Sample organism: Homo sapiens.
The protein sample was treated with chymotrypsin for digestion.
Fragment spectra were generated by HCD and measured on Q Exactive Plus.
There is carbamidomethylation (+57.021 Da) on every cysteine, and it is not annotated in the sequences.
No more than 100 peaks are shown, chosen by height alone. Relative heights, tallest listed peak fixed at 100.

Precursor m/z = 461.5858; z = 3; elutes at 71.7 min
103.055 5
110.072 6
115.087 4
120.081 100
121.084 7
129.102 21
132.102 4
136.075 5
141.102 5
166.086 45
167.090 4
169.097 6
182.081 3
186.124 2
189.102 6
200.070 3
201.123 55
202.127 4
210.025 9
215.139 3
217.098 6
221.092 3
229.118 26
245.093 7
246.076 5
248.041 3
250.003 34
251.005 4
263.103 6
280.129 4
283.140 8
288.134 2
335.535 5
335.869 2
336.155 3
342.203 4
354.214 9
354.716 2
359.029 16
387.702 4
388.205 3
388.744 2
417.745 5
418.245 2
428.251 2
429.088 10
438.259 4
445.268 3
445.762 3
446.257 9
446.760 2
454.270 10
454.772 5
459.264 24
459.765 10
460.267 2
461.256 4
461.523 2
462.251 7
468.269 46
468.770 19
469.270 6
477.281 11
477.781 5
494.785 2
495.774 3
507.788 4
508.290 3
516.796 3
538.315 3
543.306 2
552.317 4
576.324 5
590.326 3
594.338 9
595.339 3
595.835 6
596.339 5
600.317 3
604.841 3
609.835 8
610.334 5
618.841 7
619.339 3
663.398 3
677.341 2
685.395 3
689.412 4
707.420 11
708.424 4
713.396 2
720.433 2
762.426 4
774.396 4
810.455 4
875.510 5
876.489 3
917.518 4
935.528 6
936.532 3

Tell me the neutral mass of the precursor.
Neutral mass: 1381.736 Da; formula: (m/z − 1.00728) × 3.

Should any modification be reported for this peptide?
Nope.

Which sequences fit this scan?
DIIKLHGGTPANF
Chance of being right: 99%

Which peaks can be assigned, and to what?
166.086: y(1), 280.129: y(2), 229.118: b(2), 342.203: b(3), 720.433: b(6), 417.745: b(8)++, 935.528: b(9), 468.269: b(9)++, 516.796: b(10)++, 552.317: b(11)++, 263.103: y(2)-NH3, 917.518: b(9)-H2O, 459.264: b(9)-H2O++, 507.788: b(10)-H2O++, 543.306: b(11)-H2O++, 201.123: a(2), 141.102: int(PA-CO), 169.097: int(PA), 283.140: int(PAN), 110.072: imm. H, 120.081: imm. F, 121.084: imm. F iso1, 167.090: y(1) iso1, 202.127: a(2) iso1, 418.245: b(8)++ iso1, 459.765: b(9)-H2O++ iso1, 460.267: b(9)-H2O++ iso2, 468.770: b(9)++ iso1, 469.270: b(9)++ iso2, 508.290: b(10)-H2O++ iso1, 936.532: b(9) iso1

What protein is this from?
Succinate--CoA ligase [ADP-forming] subunit beta, mitochondrial (SUCLA2, Q9P2R7), residues 333 to 345.

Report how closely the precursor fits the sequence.
By calculation the m/z is 461.5857, which means an error of +0.1 ppm.

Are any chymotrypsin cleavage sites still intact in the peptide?
No cut occurred after L5, so the count is 1.